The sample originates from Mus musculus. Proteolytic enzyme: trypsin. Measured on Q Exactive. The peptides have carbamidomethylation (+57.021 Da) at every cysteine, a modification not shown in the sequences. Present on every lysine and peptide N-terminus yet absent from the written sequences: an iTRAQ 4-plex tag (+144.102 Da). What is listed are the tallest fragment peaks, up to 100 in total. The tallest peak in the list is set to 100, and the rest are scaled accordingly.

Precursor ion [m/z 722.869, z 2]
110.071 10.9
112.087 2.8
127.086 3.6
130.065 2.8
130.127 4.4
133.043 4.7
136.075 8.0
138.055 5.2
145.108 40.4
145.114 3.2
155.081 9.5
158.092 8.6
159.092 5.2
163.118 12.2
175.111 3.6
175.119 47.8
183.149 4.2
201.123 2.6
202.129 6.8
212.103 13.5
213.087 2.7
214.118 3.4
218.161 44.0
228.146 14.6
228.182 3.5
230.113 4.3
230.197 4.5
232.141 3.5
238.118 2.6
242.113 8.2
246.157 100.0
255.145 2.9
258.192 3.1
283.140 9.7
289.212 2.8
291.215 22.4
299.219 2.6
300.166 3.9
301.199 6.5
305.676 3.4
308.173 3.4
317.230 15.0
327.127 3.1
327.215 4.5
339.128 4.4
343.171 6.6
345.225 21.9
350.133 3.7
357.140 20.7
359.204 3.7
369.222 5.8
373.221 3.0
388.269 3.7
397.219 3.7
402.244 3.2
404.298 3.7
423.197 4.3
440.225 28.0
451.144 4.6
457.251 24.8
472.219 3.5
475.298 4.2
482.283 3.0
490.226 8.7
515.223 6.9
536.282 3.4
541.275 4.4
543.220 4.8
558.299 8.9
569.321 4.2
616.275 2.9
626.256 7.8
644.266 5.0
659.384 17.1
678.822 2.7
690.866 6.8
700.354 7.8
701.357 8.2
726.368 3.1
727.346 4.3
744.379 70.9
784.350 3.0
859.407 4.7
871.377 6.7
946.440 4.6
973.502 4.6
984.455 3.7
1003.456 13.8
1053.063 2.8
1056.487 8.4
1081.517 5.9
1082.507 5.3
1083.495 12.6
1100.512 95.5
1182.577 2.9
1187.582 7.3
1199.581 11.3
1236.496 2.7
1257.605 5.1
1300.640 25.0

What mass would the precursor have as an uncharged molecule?
The calculation (m/z − 1.00728) × 2 returns 1443.723 Da.

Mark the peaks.
112.087 → immonium R-NH3
127.086 → int. PG-CO
145.108 → cleaved tag
155.081 → int. PG
158.092 → y1-NH3
159.092 → immonium W
175.119 → y1
212.103 → int. PN
218.161 → a1
228.146 → y2-H2O
242.113 → int. PGS
246.157 → b1
283.140 → int. PNA
317.230 → a2
327.215 → b2-H2O
343.171 → y3-NH3
345.225 → b2
357.140 → int. PGSD
440.225 → y4-NH3
457.251 → y4
541.275 → y5-NH3
543.220 → int. PGSDW
558.299 → y5
644.266 → int. PGSDWT
701.357 → b6
726.368 → y6-H2O
727.346 → y6-NH3
744.379 → y6
859.407 → y7
946.440 → y8
1003.456 → y9
1082.507 → y10-H2O
1083.495 → y10-NH3
1100.512 → y10
1199.581 → b10

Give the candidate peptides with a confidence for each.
{"TVPGSDWTPNAR": 0.99}

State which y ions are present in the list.
y1, y4, y5, y6, y7, y8, y9 and y10.

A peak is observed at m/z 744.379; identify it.
The ion y6 accounts for m/z 744.379: the last 6 residues (WTPNAR), charge 1+.

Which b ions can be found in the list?
b1, b2, b6 and b10.